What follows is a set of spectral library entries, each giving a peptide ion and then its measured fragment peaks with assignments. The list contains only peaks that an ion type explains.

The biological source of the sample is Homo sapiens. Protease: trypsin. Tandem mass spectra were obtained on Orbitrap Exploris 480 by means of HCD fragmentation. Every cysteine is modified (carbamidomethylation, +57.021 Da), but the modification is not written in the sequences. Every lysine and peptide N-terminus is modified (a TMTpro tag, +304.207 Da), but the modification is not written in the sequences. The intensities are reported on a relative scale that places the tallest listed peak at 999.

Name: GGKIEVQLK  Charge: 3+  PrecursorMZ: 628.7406
451.3190:999 y1; 660.9101:567 b7(2+);
305.2140:555 intact tag; 564.4031:516 y2;
791.5284:509 y4; 596.8800:411 b6(2+);
547.3478:397 b5(2+); 692.4632:370 y3;
920.5686:336 y5; 717.4522:316 b8(2+);
426.2824:221 b3(2+); 1093.6831:200 b5;
675.4337:176 y3-17; 1033.6592:161 y6;
1320.8092:117 b7; 362.2358:109 b1;
1192.7537:107 b6
How sure: 99%